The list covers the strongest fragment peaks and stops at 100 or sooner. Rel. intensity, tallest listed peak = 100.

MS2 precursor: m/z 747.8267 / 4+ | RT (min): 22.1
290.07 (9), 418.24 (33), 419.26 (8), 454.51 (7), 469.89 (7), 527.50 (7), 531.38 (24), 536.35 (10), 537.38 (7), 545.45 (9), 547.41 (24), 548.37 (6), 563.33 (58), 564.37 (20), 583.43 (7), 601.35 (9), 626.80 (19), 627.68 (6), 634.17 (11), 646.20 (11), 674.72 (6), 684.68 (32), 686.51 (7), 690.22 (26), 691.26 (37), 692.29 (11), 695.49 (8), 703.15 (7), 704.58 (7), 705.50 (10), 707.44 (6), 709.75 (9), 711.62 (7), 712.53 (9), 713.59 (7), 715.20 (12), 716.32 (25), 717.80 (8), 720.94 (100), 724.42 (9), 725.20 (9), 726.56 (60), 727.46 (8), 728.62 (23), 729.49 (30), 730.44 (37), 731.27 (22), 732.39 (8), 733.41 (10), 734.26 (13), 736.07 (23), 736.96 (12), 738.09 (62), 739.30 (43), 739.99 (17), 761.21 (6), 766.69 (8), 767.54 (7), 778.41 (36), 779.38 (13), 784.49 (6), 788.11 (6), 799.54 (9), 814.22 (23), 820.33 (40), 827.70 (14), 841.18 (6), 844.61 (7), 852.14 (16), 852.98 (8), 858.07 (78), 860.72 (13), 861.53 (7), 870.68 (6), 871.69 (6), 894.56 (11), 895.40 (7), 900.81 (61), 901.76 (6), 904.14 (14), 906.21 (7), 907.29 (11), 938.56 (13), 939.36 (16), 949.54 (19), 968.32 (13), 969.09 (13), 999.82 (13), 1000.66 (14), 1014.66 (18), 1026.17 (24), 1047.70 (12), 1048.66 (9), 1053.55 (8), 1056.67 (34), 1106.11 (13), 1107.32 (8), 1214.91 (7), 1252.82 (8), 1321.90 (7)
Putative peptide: LYEKEDHKGVMM[+15.9949]ELSEDC[+57.0215]SC[+57.0215]IQDR - weak; or LYEKEDHKGVM[+15.9949]MELSEDC[+57.0215]SC[+57.0215]IQDR - weak
Source protein: Gamma-crystallin C (Crygc, Q61597); Residues: 92-115; Species: Mus musculus; Observed mass: 2987.278 Da
Ions assigned for the first candidate: 290.07 is y2, 418.24 is y3, 419.26 is y3 13C, 469.89 is y7++, 531.38 is y4, 684.68 is b17+++, 691.26 is y5, 692.29 is y5 13C, 730.44 is b12-H2O++, 738.09 is y18+++ or b18+++, 778.41 is y6 or b6, 820.33 is b20+++, 858.07 is b21+++, 860.72 is b14++, 900.81 is b22+++, 904.14 is b15++, 938.56 is y7, 1026.17 is b17++, 1053.55 is y8, 1106.11 is y18++ or b18++

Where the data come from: The material is from Mus musculus. Cleaved with trypsin. For these measurements the instrument was LTQ Orbitrap Velos. Fragments were measured at unit resolution, so match them within 0.5 m/z.